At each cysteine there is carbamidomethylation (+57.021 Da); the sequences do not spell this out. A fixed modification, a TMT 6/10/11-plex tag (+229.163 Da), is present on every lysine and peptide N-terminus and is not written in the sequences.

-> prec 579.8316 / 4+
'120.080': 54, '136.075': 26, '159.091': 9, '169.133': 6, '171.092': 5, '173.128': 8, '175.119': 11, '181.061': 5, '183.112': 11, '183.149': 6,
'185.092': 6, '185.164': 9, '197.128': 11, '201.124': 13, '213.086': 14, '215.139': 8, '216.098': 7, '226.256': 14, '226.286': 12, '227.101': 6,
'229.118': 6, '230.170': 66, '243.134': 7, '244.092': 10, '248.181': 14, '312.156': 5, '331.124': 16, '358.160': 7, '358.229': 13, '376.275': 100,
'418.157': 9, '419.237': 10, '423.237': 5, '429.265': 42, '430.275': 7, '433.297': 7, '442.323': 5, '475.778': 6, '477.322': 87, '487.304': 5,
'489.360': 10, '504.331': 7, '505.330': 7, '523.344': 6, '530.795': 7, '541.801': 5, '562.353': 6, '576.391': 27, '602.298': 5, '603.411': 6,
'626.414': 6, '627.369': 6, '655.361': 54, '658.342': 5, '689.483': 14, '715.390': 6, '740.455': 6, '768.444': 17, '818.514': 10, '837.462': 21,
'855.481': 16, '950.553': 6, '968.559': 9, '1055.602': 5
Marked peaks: 376.275 [y1], 477.322 [y2], 230.170 [whole tag], 655.361 [b4], 429.265 [b2], 576.391 [y3], 837.462 [b6-18], 768.444 [b5], 331.124 [internal-SQD], 855.481 [b6], 201.124 [internal-LS], 358.229 [b1], 183.112 [internal-LS-18], 818.514 [y5], 244.092 [internal-QD], 418.157 [internal-SSQD], 968.559 [b7], 173.128 [internal-LS-28], 215.139 [internal-EL-28], 216.098 [internal-SQ], 243.134 [internal-EL], 358.160 [internal-DLE], 950.553 [b7-18], 227.101 [internal-PE], 627.369 [a4], 229.118 [internal-DL], 1055.602 [b8]
Call: QAPELSLSSQDLELVTK, very high
Monoisotopic mass: 2315.2990 Da; Error: -0.7 ppm; Intensity explained: 63%; Bonds covered: 11 of 16; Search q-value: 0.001; Protein match: DNA fragmentation factor subunit alpha (DFFA, O00273); Protein positions: 249-265; Organism: Homo sapiens; Measured neutral mass: 2315.297 Da; Residues the ladder does not order: P3-E4, S9-L12, E13-L14

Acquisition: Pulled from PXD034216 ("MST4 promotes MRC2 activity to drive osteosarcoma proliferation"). The biological material was derived from Homo sapiens. Sample conditions: strain: SaOS-2; material: osteosarcoma cells; tmt mix: MST4 overexpression and empty vector control, three replicates each. The peptides come from proteins digested with trypsin. For these measurements the instrument was Orbitrap Fusion and fragmentation was done by HCD.